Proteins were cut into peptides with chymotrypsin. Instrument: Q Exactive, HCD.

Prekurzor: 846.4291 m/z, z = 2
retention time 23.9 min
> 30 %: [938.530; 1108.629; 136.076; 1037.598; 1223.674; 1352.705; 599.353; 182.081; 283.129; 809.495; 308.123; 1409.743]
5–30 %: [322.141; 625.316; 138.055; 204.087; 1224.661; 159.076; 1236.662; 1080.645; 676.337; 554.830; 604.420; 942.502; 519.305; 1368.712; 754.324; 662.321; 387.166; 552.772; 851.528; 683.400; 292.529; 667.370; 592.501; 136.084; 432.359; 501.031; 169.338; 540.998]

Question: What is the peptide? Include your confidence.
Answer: SLRIEPLEVADEGTY
Confidence: confident
Also possible: -

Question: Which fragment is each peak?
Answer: 136.08 is imm Y, 159.08 is GT internal, 182.08 is y1, 283.13 is y2, 322.14 is y3-H2O, 519.31 is b9²⁺, 554.83 is b10²⁺, 599.35 is b5, 625.32 is PLEVAD internal, 754.32 is y7, 809.50 is b7, 938.53 is b8, 1037.60 is b9, 1080.65 is a10, 1108.63 is b10, 1223.67 is b11, 1352.71 is b12, 1409.74 is b13